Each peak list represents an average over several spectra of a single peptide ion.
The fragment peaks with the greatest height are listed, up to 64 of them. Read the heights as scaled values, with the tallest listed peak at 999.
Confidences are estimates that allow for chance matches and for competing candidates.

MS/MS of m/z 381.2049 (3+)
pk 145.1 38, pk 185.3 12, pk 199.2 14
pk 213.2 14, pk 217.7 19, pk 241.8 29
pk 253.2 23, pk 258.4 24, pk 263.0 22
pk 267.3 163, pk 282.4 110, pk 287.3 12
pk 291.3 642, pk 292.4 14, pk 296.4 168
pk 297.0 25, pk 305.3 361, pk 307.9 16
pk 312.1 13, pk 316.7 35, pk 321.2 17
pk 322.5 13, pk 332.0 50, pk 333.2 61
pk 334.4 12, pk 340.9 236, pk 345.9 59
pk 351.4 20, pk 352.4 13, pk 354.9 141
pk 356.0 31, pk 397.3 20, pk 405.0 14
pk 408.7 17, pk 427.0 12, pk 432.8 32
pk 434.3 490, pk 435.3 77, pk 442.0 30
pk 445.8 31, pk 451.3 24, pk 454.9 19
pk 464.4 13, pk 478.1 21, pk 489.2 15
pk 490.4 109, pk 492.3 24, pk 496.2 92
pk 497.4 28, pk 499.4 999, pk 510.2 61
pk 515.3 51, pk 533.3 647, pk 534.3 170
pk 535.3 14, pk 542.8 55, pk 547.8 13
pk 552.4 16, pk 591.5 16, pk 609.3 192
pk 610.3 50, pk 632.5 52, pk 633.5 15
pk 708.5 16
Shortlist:
  GSDHIVVTWK [99%]
PTMs: none | Elemental formula: C52H80N14O15 | Calculated monoisotopic mass: 1140.5928 Da | Explained intensity: 68% | Bonds covered: 8 of 9 | Source protein: Transcription elongation factor spt6 (spt6, Q09915) | Organism: Schizosaccharomyces pombe | Order not fixed by the main ion series: W9-K10
Assigned peaks: 499.4 y8(2+) | 533.3 y4 | 434.3 y3 | 305.3 b6(2+) | 609.3 b6 | 534.3 y4 M+1 | 296.4 b6-H2O(2+) | 267.3 y4(2+) | 354.9 b7(2+) | 490.4 y8-H2O(2+) | 435.3 y3 M+1 | 510.2 b5 | 333.2 y2 | 542.8 y9(2+) | 632.5 y5 | 515.3 y4-H2O | 610.3 b6 M+1 | 145.1 b2 | 316.7 y5(2+) | 442.0 y7(2+) | 397.3 b4 | 633.5 y5 M+1

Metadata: Biological source: Schizosaccharomyces pombe. Fragmentation technique: CID. The fragment scans are low resolution (about ±0.5 m/z).